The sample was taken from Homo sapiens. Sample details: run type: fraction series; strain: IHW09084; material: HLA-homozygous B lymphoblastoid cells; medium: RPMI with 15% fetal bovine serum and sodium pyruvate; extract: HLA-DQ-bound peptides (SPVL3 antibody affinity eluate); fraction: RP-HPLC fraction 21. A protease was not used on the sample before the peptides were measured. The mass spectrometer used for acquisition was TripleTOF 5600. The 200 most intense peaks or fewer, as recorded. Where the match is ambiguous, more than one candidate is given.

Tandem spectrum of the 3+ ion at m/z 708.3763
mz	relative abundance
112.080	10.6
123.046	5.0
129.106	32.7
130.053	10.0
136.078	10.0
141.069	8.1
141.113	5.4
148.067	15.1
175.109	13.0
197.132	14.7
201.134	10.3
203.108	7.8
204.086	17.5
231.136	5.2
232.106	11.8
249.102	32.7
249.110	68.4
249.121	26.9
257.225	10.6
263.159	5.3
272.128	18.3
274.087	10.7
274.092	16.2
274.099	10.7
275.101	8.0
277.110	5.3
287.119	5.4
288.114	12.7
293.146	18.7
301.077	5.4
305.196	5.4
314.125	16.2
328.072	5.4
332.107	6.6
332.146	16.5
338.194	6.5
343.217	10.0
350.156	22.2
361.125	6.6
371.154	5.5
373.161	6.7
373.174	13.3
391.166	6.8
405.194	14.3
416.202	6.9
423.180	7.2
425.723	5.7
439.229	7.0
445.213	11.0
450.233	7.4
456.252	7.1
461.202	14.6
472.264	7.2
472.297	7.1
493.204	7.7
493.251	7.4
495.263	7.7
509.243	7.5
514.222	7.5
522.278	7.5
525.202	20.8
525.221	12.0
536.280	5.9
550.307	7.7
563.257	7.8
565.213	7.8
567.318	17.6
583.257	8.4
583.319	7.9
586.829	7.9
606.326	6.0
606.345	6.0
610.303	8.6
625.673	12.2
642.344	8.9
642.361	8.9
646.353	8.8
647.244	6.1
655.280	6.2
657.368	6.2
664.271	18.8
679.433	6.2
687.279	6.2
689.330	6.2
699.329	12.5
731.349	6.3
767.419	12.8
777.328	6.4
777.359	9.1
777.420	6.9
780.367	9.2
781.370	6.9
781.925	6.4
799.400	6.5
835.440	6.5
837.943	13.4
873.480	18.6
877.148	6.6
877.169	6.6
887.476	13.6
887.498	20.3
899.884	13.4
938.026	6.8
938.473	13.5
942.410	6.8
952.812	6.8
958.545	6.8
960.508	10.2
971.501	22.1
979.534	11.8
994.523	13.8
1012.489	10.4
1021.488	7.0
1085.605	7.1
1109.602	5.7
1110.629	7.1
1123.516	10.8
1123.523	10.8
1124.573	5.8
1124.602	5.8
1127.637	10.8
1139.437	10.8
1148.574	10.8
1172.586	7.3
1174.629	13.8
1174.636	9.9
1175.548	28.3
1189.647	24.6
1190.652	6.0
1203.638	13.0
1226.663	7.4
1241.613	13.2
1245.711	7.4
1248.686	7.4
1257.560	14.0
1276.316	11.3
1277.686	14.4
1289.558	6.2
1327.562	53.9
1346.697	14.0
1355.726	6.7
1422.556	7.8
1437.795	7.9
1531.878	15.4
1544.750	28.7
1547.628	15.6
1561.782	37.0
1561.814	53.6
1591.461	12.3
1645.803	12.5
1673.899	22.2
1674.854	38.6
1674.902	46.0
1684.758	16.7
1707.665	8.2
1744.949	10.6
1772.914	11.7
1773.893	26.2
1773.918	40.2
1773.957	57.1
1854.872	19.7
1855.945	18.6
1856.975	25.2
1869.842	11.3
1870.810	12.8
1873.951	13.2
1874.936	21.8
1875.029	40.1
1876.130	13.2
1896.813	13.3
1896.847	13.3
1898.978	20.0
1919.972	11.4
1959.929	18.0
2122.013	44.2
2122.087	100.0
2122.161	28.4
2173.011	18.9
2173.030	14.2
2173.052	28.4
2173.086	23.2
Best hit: DVGTKTTIRLM(ox)NSQLVTTE
Estimated confidence: 90%
Calculated monoisotopic mass: 2122.0940 Da | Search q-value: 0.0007 | Source protein: Beta-galactoside alpha-2,6-sialyltransferase 1 (ST6GAL1, P15907) | Protein positions: 222-240 | Stretches of unproven order: D1-G3, K5-N12, S13-Q14, T18-E19
Peak annotations:
y1-H2O	130.05
y2	249.11
b3	272.13
b6-NH3^2+	293.15
y3-H2O	332.15
y3	350.16
b4	373.17
b15^2+	837.94
b16^2+	887.48
b17^2+	938.03
b18-H2O^2+	979.53
b12	1346.70
b14-NH3	1544.75
b14	1561.81
b15	1674.90
b16	1773.96
b17-H2O	1856.98
b17	1875.03